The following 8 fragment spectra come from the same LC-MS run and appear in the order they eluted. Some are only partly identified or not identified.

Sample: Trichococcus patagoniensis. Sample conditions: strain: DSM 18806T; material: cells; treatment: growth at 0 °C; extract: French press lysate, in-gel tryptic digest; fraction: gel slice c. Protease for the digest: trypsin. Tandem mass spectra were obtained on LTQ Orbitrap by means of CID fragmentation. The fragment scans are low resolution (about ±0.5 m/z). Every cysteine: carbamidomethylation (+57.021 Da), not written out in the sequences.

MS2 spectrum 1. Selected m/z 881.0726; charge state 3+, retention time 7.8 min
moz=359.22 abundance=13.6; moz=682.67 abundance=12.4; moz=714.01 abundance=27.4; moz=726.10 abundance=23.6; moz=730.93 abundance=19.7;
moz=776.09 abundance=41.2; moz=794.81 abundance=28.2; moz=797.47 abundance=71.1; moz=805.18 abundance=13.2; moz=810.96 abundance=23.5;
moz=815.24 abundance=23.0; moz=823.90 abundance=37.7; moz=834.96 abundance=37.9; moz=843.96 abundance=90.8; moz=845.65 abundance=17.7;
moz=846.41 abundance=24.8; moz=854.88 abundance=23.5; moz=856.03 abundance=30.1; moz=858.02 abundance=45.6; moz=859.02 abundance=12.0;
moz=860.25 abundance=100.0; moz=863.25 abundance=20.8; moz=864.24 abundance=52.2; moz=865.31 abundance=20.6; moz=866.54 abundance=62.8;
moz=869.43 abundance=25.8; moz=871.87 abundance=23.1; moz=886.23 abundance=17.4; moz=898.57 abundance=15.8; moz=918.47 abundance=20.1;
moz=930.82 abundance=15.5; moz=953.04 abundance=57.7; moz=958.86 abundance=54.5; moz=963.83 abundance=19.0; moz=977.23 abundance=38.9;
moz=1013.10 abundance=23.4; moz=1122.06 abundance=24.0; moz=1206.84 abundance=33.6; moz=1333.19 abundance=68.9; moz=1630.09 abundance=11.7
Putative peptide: unidentified

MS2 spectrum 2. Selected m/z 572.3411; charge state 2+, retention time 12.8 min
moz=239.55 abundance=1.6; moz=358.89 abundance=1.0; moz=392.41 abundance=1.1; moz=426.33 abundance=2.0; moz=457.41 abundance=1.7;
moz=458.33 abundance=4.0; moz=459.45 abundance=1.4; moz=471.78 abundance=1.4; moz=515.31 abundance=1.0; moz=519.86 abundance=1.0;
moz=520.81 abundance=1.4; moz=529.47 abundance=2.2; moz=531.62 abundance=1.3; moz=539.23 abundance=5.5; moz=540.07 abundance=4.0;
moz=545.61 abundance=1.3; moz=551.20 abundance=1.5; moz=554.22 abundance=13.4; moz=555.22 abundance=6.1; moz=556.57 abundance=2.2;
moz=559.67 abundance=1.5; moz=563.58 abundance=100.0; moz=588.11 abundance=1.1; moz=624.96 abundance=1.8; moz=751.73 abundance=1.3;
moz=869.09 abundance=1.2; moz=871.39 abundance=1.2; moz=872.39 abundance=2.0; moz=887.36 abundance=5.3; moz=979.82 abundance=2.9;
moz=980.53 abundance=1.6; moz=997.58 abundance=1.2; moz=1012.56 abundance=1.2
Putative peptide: QKALDEALKK, 70%; something unlisted, 30%
Peak annotations: 887.36: y8 | 556.57: b5 | 539.23: b5-NH3 | 979.82: b9-H2O | 563.58: parent-H2O(2+)

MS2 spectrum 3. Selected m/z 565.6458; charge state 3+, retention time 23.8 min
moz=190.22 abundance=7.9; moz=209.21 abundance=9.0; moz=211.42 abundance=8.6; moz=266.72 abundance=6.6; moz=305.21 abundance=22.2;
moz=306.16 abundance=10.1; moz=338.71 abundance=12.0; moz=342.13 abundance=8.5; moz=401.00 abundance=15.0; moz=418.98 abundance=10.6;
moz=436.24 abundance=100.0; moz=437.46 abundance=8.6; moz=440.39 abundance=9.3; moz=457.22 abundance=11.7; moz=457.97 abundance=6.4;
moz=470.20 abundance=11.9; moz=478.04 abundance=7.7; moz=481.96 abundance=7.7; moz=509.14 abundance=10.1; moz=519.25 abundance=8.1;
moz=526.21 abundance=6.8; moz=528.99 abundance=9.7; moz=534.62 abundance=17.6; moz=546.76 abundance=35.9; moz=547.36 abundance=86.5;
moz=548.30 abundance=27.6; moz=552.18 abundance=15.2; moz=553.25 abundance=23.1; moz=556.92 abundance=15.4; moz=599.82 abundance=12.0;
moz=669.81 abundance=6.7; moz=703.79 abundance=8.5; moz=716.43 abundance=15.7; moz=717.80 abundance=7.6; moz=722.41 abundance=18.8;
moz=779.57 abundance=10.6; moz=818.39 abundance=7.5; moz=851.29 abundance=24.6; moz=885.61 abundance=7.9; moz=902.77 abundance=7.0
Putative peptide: none found

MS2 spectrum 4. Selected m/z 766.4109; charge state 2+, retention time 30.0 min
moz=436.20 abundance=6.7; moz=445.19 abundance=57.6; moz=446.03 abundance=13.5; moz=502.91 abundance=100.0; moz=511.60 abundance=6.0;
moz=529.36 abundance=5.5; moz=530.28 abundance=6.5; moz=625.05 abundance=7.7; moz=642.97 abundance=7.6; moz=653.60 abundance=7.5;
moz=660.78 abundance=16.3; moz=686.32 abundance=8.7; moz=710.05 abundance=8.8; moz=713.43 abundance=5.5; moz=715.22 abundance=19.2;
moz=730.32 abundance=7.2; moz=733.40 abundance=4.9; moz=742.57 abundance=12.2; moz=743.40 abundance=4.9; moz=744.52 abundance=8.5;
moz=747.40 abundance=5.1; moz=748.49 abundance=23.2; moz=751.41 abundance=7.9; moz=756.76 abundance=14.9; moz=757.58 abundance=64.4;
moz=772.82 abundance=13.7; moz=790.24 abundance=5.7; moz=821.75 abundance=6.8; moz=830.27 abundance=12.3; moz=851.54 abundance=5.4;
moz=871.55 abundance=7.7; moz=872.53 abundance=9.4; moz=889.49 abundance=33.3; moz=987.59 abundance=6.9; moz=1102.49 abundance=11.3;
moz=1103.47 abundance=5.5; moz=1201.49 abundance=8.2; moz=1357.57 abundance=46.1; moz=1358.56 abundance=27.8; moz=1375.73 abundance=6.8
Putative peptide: ISIVDDVSGVTRDR, 90%
Chemical formula: C63H110N20O24; Share of listed intensity explained: 65%; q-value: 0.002
Peak annotations: 790.24: y7 | 889.49: y8 | 445.19: y8(2+) | 502.91: y9(2+) | 710.05: y13(2+) | 1357.57: b13 | 529.36: y4-H2O | 530.28: y4-NH3 | 686.32: y6-NH3 | 871.55: y8-H2O | 436.20: y8-H2O(2+) | 1102.49: y10-NH3 | 1201.49: y11-NH3 | 625.05: b6-H2O | 757.58: parent-H2O(2+) | 1103.47: y10-NH3 iso1 | 1358.56: b13 iso1

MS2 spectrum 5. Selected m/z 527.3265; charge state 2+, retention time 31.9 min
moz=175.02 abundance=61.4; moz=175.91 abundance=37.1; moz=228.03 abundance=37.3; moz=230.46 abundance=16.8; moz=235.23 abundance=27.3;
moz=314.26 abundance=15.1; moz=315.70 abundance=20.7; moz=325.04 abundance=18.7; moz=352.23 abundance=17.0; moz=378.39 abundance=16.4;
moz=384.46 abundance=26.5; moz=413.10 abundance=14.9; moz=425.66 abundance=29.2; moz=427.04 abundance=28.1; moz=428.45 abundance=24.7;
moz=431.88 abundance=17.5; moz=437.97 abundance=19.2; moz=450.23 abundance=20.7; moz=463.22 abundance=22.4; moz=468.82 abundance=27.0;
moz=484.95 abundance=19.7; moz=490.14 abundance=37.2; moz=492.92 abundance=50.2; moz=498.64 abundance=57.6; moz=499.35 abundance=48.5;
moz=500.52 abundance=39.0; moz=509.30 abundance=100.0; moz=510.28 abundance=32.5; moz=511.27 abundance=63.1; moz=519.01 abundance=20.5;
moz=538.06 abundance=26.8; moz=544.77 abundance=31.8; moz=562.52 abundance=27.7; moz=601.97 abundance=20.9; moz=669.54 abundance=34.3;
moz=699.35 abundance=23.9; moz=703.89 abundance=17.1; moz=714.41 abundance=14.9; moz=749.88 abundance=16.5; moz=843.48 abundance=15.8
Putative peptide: unassigned

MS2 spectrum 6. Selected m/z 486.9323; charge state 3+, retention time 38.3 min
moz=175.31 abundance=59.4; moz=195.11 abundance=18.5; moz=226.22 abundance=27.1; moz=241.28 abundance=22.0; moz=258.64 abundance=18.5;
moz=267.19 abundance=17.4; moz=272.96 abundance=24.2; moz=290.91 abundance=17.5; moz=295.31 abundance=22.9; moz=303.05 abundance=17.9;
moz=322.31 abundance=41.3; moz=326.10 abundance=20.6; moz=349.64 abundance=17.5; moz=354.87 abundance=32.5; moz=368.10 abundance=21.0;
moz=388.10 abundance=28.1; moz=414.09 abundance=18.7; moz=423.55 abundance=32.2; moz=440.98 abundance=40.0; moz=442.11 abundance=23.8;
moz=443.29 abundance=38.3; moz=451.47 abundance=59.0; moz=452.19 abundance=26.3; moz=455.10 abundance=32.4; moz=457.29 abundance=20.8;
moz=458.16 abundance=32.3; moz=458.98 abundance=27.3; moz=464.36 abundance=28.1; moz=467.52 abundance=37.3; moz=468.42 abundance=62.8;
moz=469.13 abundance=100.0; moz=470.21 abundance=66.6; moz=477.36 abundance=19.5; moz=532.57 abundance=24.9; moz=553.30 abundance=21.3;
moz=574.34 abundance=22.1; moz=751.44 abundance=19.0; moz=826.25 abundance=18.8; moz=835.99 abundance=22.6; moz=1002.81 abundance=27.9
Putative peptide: no confident match

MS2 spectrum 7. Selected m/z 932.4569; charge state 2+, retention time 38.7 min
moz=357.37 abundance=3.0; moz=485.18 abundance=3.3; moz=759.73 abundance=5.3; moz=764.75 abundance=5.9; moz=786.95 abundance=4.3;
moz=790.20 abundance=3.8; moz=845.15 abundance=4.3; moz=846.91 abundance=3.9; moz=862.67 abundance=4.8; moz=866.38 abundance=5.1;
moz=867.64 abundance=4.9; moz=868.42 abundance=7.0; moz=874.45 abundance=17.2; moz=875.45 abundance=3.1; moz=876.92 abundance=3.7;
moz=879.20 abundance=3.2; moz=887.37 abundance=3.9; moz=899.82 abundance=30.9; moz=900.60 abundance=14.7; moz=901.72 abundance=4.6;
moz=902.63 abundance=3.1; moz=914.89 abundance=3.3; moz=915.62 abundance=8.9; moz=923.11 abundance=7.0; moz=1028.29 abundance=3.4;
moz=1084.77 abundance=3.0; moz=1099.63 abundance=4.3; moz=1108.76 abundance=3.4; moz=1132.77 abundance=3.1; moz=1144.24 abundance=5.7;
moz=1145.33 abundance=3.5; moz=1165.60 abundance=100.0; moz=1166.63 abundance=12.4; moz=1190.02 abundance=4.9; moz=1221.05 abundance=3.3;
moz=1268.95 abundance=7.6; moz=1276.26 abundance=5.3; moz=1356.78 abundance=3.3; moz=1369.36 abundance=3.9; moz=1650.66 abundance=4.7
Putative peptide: no peptide assigned

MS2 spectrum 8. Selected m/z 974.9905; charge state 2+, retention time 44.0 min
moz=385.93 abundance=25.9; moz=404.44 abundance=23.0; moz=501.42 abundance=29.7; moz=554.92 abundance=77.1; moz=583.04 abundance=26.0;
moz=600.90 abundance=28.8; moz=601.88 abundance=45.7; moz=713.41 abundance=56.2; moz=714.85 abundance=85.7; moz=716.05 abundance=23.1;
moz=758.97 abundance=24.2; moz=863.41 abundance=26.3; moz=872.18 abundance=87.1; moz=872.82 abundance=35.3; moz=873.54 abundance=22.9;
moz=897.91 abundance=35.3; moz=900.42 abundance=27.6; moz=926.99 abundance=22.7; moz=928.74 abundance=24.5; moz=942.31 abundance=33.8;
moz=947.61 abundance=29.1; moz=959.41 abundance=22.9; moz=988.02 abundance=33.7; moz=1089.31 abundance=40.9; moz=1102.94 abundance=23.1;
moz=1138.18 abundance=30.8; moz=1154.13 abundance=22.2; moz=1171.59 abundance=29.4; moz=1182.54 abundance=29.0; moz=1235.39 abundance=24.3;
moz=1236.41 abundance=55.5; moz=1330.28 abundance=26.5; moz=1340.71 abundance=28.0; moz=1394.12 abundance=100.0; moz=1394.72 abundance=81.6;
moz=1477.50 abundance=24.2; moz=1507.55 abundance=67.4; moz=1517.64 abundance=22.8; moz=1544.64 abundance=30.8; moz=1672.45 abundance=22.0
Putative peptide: no reliable match